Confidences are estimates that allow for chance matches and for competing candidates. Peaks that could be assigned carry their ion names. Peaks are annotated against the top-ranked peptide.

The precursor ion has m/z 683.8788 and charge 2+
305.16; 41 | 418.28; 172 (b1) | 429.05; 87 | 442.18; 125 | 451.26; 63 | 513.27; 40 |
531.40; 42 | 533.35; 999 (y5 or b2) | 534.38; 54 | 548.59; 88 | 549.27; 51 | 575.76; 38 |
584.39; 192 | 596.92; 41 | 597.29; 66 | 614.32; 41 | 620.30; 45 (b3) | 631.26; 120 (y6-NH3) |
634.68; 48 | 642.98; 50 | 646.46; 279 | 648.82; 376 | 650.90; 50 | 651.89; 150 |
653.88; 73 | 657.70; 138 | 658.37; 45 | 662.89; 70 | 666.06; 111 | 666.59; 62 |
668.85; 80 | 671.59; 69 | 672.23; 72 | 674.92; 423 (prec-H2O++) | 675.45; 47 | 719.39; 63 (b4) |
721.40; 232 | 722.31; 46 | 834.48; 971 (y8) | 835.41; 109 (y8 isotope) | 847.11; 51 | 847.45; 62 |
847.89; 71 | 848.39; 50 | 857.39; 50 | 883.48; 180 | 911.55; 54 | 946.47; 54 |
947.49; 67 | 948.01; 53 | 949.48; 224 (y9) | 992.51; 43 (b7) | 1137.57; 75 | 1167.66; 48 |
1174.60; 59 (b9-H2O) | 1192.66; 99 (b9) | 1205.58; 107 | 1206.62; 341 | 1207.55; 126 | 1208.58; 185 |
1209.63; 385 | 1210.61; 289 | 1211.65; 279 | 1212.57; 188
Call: (+304.21)-LDSVDSASLR
Match probability: 99%
PTMs: a TMTpro tag on the N-terminus
Theoretical neutral mass: 1365.7424 Da
Precursor error: +0.4 ppm
Explained intensity: 37%
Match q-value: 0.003
Source protein: Large ribosomal subunit protein bL19 (rplS, A0A291QGZ9)
Organism: Streptomyces formicae
Specificity: one end was not made by the enzyme
Residues the ladder does not order: D5-A7, S8-L9

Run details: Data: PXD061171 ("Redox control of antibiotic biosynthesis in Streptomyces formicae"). Species sampled: Streptomyces formicae. Sample details: material: whole-cell biomass; medium: SFM agar; time: 5 days growth. Digestion protease: trypsin. Instrument used: Orbitrap Eclipse. Fragmentation used: CID. The fragment scans are low resolution (about ±0.5 m/z).